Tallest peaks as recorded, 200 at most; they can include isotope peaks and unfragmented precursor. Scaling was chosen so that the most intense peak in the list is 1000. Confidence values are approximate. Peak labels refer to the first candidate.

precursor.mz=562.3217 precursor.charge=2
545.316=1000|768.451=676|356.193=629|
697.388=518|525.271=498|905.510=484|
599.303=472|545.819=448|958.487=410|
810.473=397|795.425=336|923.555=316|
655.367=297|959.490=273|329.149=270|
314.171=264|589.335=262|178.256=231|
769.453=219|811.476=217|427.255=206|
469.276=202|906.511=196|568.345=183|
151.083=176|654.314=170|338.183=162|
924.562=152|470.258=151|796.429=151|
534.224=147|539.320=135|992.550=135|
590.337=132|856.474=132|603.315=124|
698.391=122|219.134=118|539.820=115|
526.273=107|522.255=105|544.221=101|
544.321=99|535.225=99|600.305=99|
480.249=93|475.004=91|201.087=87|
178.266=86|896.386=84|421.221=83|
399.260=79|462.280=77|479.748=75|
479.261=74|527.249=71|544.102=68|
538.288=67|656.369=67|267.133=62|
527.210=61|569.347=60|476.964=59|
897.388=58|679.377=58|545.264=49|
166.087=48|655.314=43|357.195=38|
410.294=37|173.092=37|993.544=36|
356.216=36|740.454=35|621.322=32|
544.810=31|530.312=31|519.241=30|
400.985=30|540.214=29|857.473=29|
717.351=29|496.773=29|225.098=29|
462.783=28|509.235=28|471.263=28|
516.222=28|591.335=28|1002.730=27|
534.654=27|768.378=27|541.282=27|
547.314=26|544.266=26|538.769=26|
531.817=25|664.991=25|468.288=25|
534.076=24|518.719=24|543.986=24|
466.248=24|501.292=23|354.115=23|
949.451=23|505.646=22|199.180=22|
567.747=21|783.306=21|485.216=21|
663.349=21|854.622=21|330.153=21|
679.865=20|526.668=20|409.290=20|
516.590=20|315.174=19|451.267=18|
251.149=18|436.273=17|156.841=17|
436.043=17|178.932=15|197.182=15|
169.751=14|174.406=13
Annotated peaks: 173.092 (a2), 201.087 (b2), 219.134 (y2), 225.098 (internal HS), 251.149 (internal LH), 314.171 (b3), 315.174 (b3 isotope), 338.183 (y3-H2O), 356.193 (y3), 356.216 (internal EIL), 357.195 (y3 isotope), 399.260 (a4), 427.255 (b4), 451.267 (y4-H2O), 462.280 (y8++), 462.783 (y8++ isotope), 469.276 (y4), 479.261 (internal EVLH), 496.773 (b9++), 538.288 (b5-H2O), 568.345 (y5), 569.347 (y5 isotope), 655.367 (b6), 656.369 (b6 isotope), 679.377 (y6-H2O), 697.388 (y6), 698.391 (y6 isotope), 740.454 (a7), 768.451 (b7), 769.453 (b7 isotope), 810.473 (y7), 811.476 (y7 isotope), 905.510 (b8), 906.511 (b8 isotope), 923.555 (y8), 924.562 (y8 isotope), 992.550 (b9)
Leading candidate: AEILEVLHSL, 0.99
PTMs: none
Formula: C51H86N12O16
Calculated monoisotopic mass: 1122.6285 Da
Precursor error: +0.3 ppm
Protein match: 26S proteasome non-ATPase regulatory subunit 6 (PSMD6, Q15008)
Residues: 244-253
Taxon: Homo sapiens
Order taken from the database: A1-E2

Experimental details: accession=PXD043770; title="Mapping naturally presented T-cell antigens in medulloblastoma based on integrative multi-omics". The sample derives from Homo sapiens. The sample: material: brain tumor tissue; clinical group: medulloblastoma; extract: HLA class I immunoprecipitation (W6/32). No digest: the peptides were measured without adding a protease. Instrument used: Orbitrap Fusion Lumos. Fragmentation used: CID.